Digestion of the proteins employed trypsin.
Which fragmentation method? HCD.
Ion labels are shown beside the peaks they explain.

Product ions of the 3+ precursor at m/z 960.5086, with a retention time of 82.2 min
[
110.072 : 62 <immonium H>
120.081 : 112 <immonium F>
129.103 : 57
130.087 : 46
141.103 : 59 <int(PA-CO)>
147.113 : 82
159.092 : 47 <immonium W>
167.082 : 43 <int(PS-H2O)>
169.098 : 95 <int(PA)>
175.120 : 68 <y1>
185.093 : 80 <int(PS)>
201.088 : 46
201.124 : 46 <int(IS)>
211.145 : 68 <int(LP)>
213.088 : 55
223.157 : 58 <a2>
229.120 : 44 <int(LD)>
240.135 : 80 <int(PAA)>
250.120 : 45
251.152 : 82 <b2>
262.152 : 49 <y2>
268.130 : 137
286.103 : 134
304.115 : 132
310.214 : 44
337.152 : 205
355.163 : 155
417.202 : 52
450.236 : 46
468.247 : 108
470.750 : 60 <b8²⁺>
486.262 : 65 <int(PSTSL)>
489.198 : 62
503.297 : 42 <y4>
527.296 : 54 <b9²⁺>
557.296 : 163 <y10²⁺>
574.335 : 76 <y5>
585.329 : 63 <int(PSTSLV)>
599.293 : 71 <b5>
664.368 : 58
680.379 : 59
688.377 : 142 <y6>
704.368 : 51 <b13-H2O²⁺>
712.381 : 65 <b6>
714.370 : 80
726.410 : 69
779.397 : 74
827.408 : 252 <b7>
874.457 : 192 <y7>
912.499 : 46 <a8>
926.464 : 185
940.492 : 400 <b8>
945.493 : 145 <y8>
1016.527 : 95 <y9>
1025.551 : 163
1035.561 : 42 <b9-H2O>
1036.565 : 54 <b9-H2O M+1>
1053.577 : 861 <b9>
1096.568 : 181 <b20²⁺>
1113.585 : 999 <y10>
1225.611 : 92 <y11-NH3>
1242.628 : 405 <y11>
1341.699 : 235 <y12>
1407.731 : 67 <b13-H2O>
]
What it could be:
  HISNFLDLLPSTSLVEPAAWNAQLSR | 99%
Mass error: +2.2 ppm
Matched intensity: 74%
Bond coverage: 17 of 25
Measured neutral mass: 2878.504 Da
Residues the ladder does not order: H1-I2, S3-F5, P10-L14, Q23-L24